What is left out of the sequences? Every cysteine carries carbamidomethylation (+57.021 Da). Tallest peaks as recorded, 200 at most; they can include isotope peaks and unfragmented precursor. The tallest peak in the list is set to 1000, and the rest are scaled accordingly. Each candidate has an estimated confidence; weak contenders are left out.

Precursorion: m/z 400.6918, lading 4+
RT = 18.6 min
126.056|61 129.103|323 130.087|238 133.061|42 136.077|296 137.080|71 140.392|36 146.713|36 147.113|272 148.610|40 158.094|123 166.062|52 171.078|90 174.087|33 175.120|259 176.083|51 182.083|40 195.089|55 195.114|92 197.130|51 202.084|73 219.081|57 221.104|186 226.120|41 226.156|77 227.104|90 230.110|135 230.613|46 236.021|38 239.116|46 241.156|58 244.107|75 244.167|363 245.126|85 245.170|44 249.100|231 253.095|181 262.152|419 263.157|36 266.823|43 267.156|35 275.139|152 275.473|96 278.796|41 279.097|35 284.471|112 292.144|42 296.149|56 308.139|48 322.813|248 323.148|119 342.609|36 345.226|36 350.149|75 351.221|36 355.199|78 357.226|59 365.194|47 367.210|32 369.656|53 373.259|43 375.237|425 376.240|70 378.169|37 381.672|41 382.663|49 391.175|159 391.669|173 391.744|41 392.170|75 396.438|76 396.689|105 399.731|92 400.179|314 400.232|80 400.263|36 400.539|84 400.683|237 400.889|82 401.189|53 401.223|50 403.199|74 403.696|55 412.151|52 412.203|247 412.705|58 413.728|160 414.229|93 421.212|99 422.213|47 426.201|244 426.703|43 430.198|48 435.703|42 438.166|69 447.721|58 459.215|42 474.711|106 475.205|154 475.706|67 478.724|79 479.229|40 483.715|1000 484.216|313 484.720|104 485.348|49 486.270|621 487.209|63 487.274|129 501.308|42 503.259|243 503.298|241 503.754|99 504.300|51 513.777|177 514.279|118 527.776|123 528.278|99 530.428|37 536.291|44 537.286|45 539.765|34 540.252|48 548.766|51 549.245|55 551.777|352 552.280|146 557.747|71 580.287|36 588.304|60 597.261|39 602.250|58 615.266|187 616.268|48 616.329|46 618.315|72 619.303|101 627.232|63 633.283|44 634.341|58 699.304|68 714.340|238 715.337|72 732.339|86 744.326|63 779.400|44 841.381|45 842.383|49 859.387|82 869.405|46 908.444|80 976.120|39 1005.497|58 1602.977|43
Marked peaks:
158.094 y1-NH3
175.120 y1
221.104 a2
239.116 int. HT
244.107 b4²⁺
245.126 y2-NH3
249.100 b2
253.095 int. HD
262.152 y2
263.157 y2 13C
284.471 b7³⁺
296.149 y7³⁺
308.139 b5²⁺
322.813 b8³⁺
323.148 b8³⁺ 13C
350.149 b3
357.226 y3-H2O
365.194 int. HQV
375.237 y3
376.240 y3 13C
396.438 parent-NH3⁴⁺
396.689 parent-NH3⁴⁺ 13C
426.201 b7²⁺
426.703 b7²⁺ 13C
459.215 a4
474.711 b8-H2O²⁺
475.205 b8-NH3²⁺
475.706 b8-NH3²⁺ 13C
483.715 b8²⁺
484.216 b8²⁺ 13C
484.720 b8²⁺ 13C2
486.270 y4-NH3
487.209 b4
487.274 y4-NH3 13C
503.298 y4
504.300 y4 13C
548.766 y9-NH3²⁺
597.261 b5-H2O
615.266 b5
616.268 b5 13C
616.329 y5-H2O
634.341 y5
714.340 b6
715.337 b6 13C
732.339 y6-NH3
869.405 y7-NH3
Sequence: (-18.01)-EHTHQVHDMQLSR (moderate)
Neutral mass: 1598.738 Da

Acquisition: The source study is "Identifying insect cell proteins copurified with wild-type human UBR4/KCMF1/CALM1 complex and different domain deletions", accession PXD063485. Sample source (organism): Trichoplusia ni. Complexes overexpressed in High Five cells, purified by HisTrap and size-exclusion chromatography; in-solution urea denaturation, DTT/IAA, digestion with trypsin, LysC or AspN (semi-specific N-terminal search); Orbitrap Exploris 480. Recorded for this sample: strain: High Five cells; material: purified recombinant human UBR4/KCMF1/CALM1 complex with copurified insect proteins; extract: HisTrap affinity and size-exclusion purification. Proteins were cut into peptides with trypsin. Acquisition details: instrument Orbitrap Exploris 480, fragmentation HCD.